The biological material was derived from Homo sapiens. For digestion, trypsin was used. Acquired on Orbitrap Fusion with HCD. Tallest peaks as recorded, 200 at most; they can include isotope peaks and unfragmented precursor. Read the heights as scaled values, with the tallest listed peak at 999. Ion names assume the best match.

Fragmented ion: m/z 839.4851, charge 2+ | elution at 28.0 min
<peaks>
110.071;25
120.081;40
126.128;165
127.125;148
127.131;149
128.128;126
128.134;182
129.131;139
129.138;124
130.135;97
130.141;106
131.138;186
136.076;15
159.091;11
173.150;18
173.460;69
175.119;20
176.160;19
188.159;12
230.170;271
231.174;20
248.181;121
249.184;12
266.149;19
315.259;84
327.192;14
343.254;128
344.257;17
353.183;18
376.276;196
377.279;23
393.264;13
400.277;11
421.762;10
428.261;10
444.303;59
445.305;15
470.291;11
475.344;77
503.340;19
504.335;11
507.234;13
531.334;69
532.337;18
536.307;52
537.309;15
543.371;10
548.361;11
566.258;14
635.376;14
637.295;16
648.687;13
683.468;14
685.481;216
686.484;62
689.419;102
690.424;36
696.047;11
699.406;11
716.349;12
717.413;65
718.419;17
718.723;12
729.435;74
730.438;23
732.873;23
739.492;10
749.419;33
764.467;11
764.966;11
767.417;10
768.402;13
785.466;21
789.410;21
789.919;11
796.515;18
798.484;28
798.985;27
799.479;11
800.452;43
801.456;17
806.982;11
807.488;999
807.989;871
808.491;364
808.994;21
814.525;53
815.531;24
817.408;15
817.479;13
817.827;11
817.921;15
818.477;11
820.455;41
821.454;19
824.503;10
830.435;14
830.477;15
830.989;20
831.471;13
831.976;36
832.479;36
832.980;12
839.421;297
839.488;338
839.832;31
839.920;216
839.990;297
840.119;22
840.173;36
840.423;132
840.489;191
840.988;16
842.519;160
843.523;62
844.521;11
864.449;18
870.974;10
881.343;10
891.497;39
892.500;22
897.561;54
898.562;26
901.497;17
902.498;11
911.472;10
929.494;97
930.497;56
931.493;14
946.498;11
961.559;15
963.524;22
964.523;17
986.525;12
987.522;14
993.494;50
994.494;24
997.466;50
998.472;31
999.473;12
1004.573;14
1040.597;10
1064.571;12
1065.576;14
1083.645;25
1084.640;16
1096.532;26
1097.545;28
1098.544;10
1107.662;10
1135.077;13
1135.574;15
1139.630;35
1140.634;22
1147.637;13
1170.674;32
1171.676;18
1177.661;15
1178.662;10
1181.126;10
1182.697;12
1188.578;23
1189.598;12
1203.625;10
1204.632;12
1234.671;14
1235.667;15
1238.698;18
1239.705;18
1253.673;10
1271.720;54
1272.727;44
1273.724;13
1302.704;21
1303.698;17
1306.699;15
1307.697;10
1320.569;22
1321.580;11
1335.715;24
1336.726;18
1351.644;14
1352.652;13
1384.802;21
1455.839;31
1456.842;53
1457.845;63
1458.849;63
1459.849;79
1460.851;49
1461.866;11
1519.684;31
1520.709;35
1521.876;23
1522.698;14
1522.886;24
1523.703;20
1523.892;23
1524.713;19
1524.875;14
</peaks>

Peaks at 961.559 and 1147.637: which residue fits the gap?
They sit 186.078 apart, and that matches tryptophan (W) (residue mass 186.079).

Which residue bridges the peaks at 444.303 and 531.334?
Here the gap is 87.031, a match for serine (S) with its residue mass of 87.032.

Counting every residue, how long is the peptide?
The peptide is 10 residues long.

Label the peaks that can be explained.
| m/z | ion |
|---|---|
| 376.276 | y1 +K[+229.1629] |
| 475.344 | y2 +V |
| 685.481 | y4 +PI |
| 814.525 | y5 +E |
| 961.559 | y6 +M[+15.9949] |
| 1147.637 | y7 +W |
| 1234.671 | y8 +S |
| 1335.715 | y9 +T |
| 343.254 | b1 +[+229.1629]-I |
| 444.303 | b2 +T |
| 531.334 | b3 +S |
| 717.413 | b4 +W |
| 864.449 | b5 +M[+15.9949] |
| 993.494 | b6 +E |
| 1203.625 | b8 +PI |
| 1302.704 | b9 +V |
| 796.515 | y5-H2O |
| 897.561 | y6-CH4SO |
| 1083.645 | y7-CH4SO |
| 1170.674 | y8-CH4SO |
| 1271.720 | y9-CH4SO |
| 699.406 | b4-H2O |
| 800.452 | b5-CH4SO |
| 929.494 | b6-CH4SO |
| 1139.630 | b8-CH4SO |
| 1238.698 | b9-CH4SO |
| 315.259 | a1 |
| 503.340 | a3 |
| 689.419 | a4 |
| 807.488 | parent-CH4SO(2+) |
| 830.477 | parent-H2O(2+) |
| 839.488 | parent(2+) |
| 159.091 | immonium W |
| 230.170 | whole tag |
| 126.128 | reporter ion |
| 127.125 | reporter ion |
| 127.131 | reporter ion |
| 128.128 | reporter ion |
| 128.134 | reporter ion |
| 129.131 | reporter ion |
| 129.138 | reporter ion |
| 130.135 | reporter ion |
| 130.141 | reporter ion |
| 131.138 | reporter ion |
| 231.174 | whole tag iso1 |
| 344.257 | b1 iso1 |
| 377.279 | y1 iso1 |
| 445.305 | b2 iso1 |
| 532.337 | b3 iso1 |
| 686.484 | y4 iso1 |
| 690.424 | a4 iso1 |
| 718.419 | b4 iso1 |
| 801.456 | b5-CH4SO iso1 |
| 807.989 | parent-CH4SO(2+) iso1 |
| 808.491 | parent-CH4SO(2+) iso2 |
| 808.994 | parent-CH4SO(2+) iso3 |
| 815.531 | y5 iso1 |
| 839.990 | parent(2+) iso1 |
| 898.562 | y6-CH4SO iso1 |
| 930.497 | b6-CH4SO iso1 |
| 931.493 | b6-CH4SO iso2 |
| 994.494 | b6 iso1 |
| 1084.640 | y7-CH4SO iso1 |
| 1140.634 | b8-CH4SO iso1 |
| 1171.676 | y8-CH4SO iso1 |
| 1204.632 | b8 iso1 |
| 1235.667 | y8 iso1 |
| 1239.705 | b9-CH4SO iso1 |
| 1272.727 | y9-CH4SO iso1 |
| 1273.724 | y9-CH4SO iso2 |
| 1303.698 | b9 iso1 |
| 1336.726 | y9 iso1 |

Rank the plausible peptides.
#1 [+229.1629]-ITSWM[+15.9949]EPIVK[+229.1629] (0.99)

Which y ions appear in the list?
y1, y2, y4, y5, y6, y7, y8 and y9.

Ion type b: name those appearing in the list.
b1, b2, b3, b4, b5, b6, b8 and b9.

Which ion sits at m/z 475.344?
The m/z 475.344 peak is y2, meaning the last 2 residues (VK), charge 1+.

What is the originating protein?
Phosphatidylethanolamine-binding protein 4 (PEBP4, Q96S96), residues 71 to 80.